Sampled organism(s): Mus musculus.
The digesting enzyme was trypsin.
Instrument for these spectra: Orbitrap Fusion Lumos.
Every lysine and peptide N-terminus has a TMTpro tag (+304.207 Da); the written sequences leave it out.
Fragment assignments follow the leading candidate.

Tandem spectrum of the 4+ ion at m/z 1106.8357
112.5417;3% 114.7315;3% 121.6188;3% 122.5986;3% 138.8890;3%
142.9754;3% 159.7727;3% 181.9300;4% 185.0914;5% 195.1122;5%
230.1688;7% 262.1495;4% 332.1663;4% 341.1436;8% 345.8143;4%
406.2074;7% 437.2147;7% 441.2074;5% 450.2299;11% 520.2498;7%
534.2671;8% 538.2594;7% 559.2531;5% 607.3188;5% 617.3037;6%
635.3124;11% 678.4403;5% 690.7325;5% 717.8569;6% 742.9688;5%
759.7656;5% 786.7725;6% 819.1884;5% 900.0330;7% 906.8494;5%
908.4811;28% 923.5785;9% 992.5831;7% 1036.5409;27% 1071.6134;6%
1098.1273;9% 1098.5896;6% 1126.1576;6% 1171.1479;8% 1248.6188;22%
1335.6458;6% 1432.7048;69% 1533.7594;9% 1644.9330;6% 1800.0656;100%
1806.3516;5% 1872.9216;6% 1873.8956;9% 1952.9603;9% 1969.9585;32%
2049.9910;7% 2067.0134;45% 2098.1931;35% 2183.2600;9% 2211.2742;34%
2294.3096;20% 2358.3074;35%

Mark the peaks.
262.1495: y2 +SR, 450.2299: y4 +ST, 908.4811: y8, 1036.5409: y9 +Q, 1248.6188: y11 +PD, 1335.6458: y12 +S, 1432.7048: y13 +P, 1533.7594: y14 +T, 1872.9216: y17 +PNQ, 1969.9585: y18 +P, 2067.0134: y19 +P, 923.5785: b3 +AKD, 678.4403: b4 2+ +K, 742.9688: b5 2+ +E, 1800.0656: b8 +SLD, 992.5831: b10 2+ +PS, 2098.1931: b11 +N, 2211.2742: b12 +L, 2358.3074: b13 +M(ox), 786.7725: b13 3+, 2049.9910: y19-NH3, 2294.3096: b13-CH4SO, 1171.1479: b13-NH3 2+, 185.0914: internal PS, 195.1122: internal PP, 341.1436: internal PDQ, 406.2074: internal PPPN, 437.2147: internal PPNQ, 441.2074: internal PNQT, 534.2671: internal PPPNQ, 538.2594: internal PPNQT, 559.2531: internal PSNLM(ox), 635.3124: internal PPPNQT

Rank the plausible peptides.
AKDKESLDPSNLM(ox)PPPNQTPSPDQPFTLSTSR
Estimated confidence: firm
Also possible: n/a

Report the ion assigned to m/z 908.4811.
m/z 908.4811, ion y8, the last 8 residues (PFTLSTSR), charge 1+.

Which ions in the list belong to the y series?
y2, y4, y8, y9, y11, y12, y13, y14, y17, y18 and y19.

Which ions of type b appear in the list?
b3, b4, b5, b8, b10, b11, b12 and b13.

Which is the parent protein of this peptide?
Holocytochrome c-type synthase (Hccs, P53702), residues 77 to 108.